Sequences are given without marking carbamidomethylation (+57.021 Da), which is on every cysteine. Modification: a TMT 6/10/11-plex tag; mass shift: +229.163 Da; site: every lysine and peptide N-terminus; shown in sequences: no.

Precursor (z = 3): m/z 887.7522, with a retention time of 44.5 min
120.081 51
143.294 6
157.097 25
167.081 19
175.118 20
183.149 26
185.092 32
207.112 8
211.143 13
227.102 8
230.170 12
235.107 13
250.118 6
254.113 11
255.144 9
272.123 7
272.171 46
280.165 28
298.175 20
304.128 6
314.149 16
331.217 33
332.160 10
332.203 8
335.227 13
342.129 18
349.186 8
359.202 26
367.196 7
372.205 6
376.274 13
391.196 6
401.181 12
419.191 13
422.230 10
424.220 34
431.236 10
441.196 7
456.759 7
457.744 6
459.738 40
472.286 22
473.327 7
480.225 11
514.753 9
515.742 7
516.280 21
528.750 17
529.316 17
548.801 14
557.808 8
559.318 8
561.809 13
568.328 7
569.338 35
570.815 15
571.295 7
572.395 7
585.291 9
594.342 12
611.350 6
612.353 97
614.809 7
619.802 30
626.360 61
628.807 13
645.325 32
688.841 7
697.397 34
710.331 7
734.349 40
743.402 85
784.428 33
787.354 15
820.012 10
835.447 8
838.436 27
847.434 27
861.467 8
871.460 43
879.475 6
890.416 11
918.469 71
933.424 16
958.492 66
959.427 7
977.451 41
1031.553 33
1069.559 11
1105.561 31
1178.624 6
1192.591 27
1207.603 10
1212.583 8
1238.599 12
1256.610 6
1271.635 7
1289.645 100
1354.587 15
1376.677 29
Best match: TPTT[+79.9663]PTS[+79.9663]PLSPSFSSSAGPLSPR
Assignment confidence: tentative, 55%
Close rivals: TPTT[+79.9663]PT[+79.9663]SPLSPSFSSSAGPLSPR (tentative, 45%)
Localization is not certain.
Precursor neutral mass: 2660.235 Da
Fragment assignments, assuming the first: 175.118 y1 | 272.171 y2 | 359.202 y3 | 472.286 y4 | 569.338 y5 | 626.360 y6 | 697.397 y7 | 784.428 y8 | 871.460 y9 | 958.492 y10 | 1105.561 y11 | 1192.591 y12 | 1289.645 y13 | 645.325 y13++ | 1376.677 y14 | 688.841 y14++ | 331.217 b1 | 529.316 b3 | 710.331 b4 | 255.144 y2-NH3 | 1271.635 y13-H2O | 612.353 b4-H3PO4 | 890.416 b6-H2O | 977.451 b7-H3PO4 | 1354.587 b10-H2O | 157.097 int SP-CO | 167.081 int SP-H2O | 183.149 int PL-CO | 185.092 int SP | 207.112 int SF-CO | 211.143 int PL | 235.107 int SF | 254.113 int SPS-H2O | 272.123 int SPS | 280.165 int PLS-H2O | 298.175 int PLS | 314.149 int PSF-H2O | 332.160 int PSF | 419.191 int SPSF | 120.081 Imm-F | 230.170 tag ion

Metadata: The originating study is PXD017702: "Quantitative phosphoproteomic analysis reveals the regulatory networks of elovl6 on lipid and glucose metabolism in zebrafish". Taxon: Danio rerio. Conditions of this sample: material: liver; extract: IMAC phosphopeptide enrichment; tmt mix: wild type and elovl6 knockout livers. The proteins had been digested by trypsin. Fragmentation by HCD; spectra measured on Q Exactive Plus.